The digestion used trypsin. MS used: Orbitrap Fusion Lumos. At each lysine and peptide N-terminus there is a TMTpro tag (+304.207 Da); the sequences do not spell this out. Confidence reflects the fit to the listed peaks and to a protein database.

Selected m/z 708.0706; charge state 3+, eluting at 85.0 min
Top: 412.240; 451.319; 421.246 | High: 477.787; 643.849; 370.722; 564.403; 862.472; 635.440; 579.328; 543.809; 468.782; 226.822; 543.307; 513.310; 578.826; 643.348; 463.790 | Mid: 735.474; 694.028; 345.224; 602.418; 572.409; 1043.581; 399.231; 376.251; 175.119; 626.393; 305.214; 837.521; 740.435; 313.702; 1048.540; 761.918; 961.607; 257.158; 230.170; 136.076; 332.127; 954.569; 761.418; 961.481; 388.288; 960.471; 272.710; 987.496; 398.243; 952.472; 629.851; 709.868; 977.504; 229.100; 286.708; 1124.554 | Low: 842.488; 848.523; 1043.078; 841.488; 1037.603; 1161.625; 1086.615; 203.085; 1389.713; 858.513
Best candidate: AHLNTLMAEMAALK [99%]
Chemical formula: C81[13C]14H162N20[15N]4O25S2 | Theoretical neutral mass: 2121.1935 Da | Error: -1.7 ppm | Bonds covered: 12 of 13 | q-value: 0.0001 | Residues whose order the peaks leave open: M10-A11
Peak identities:
203.085	internal-MA
257.158	b2^2
305.214	cleaved tag
313.702	b3^2
332.127	internal-MAE
370.722	b4^2
376.251	b1
412.240	b5-H2O^2
421.246	b5^2
451.319	y1
468.782	b6-H2O^2
477.787	b6^2
513.310	b2
543.307	b7^2
543.809	b7^2 M+1
564.403	y2
578.826	b8^2
579.328	b8^2 M+1
626.393	b3
635.440	y3
643.348	b9^2
740.435	b4
837.521	y5
841.488	b5
954.569	b6
1037.603	y7